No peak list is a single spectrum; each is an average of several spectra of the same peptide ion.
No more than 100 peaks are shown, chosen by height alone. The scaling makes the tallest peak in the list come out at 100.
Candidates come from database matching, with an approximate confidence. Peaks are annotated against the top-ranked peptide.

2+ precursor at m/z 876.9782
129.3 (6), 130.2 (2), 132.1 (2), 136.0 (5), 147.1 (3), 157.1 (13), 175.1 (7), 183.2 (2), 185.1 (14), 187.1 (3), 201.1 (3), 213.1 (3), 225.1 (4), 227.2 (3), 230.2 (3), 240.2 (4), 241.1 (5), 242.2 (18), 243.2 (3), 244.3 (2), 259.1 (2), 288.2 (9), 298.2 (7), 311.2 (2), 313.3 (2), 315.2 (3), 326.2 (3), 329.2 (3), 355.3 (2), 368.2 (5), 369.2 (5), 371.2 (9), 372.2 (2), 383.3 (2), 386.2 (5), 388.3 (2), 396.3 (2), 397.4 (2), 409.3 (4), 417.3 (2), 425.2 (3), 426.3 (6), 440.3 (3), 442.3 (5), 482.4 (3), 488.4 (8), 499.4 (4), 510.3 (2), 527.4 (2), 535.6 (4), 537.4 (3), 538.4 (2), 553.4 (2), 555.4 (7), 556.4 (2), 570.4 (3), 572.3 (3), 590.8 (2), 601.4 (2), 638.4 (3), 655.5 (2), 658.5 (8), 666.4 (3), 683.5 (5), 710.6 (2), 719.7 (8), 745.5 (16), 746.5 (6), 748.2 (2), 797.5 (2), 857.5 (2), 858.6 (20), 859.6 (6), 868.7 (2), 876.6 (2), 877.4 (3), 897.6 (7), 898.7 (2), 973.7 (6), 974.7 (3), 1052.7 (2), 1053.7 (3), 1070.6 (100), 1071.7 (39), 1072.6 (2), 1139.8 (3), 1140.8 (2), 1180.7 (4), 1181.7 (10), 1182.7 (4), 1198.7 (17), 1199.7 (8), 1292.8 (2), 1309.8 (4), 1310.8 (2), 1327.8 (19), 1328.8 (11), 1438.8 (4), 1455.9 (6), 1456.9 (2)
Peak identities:
mz,ion
157.1,a2 or y1-H2O
175.1,y1
185.1,b2
288.2,y2
298.2,b3
409.3,b4-NH3
417.3,y3
426.3,b4
488.4,y4
527.4,a5
537.4,b5-H2O
555.4,b5
556.4,b5 M+1
601.4,y5
658.5,y6
666.4,b6-NH3
683.5,b6
745.5,y7
746.5,y7 M+1
858.6,y8
859.6,y8 M+1
973.7,y9
974.7,y9 M+1
1052.7,y10-H2O
1053.7,y10-NH3
1070.6,y10
1071.7,y10 M+1
1180.7,y11-H2O
1181.7,y11-NH3
1182.7,y11-NH3 M+1
1198.7,y11
1199.7,y11 M+1
1309.8,y12-H2O
1327.8,y12
1328.8,y12 M+1
1438.8,y13-NH3
1455.9,y13
1456.9,y13 M+1
Rank 1: AILQEQPDISGIAELR - 99%
PTMs: none | Molecular formula: C76H129N21O26 | Share of listed intensity explained: 65% | Order taken from the database: A1-I2

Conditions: organism=Zea mays. Acquired with HCD fragmentation. Fragment masses are of low resolution, good to about 0.5 m/z.